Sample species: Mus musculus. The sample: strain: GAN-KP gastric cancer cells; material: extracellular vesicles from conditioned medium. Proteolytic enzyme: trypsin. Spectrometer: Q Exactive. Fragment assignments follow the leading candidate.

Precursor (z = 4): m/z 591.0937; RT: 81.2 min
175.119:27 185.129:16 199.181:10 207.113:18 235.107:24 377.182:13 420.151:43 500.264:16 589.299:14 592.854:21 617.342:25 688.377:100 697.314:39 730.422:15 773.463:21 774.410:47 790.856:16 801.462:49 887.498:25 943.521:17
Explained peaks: y1 175.119, y5 589.299, y7 774.410, y8 887.498, y11++ 592.854, b5 617.342, b6 688.377, b7 801.462, b4-H2O 500.264, a7 773.463, AI internal 185.129, AY-CO internal 207.113, AY internal 235.107, AAYA internal 377.182
Plausible peptides:
* RPYTVAIAAYALALLGKLEGDR, fairly confident
Calculated mass: 2360.3216 Da
Precursor error: +10.2 ppm
Matched intensity: 75%
Bonds covered: 8 of 21
Protein match: Complement C3 (C3, Q2UVX4)
Taxon: Bos taurus
Precursor neutral mass: 2360.346 Da